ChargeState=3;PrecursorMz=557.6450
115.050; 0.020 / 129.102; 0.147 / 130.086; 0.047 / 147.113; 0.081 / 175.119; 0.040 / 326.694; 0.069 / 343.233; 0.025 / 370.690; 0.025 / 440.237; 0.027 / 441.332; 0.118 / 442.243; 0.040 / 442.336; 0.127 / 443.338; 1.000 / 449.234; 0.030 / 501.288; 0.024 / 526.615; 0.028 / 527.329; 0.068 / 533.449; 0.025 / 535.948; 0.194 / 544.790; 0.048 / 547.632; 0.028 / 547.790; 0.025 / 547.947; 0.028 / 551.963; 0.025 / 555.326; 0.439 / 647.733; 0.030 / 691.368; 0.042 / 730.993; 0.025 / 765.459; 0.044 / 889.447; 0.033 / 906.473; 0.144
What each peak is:
m/z 147.113: y1
m/z 449.234: y4
m/z 691.368: y5
m/z 906.473: y7
m/z 442.243: b4
m/z 555.326: b5
m/z 326.694: b6 2+
m/z 765.459: b7
m/z 129.102: y1-H2O
m/z 130.086: y1-NH3
m/z 889.447: y7-NH3
m/z 527.329: a5
m/z 551.963: parent-NH3 3+
What it could be:
- RPTSLPLNTK[GG]NSTK (0.99)
PTMs: a diglycine remnant of ubiquitin on K10
Elemental formula: C70H123N23O24
Calculated mass: 1669.9111 Da
Error: +1.2 ppm
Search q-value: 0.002
Taxon: Mus musculus
Residues whose order the peaks leave open: R1-S4, N8-T9, N11-T13

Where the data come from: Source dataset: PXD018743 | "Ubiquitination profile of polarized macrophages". Species sampled: Mus musculus. Conditions of this sample: material: macrophages; treatment: vehicle (PBS); extract: K-ε-GG ubiquitin remnant peptide enrichment. Peptides were generated by digestion with trypsin. The peptide ions were fragmented by HCD; the mass spectrometer was Q Exactive.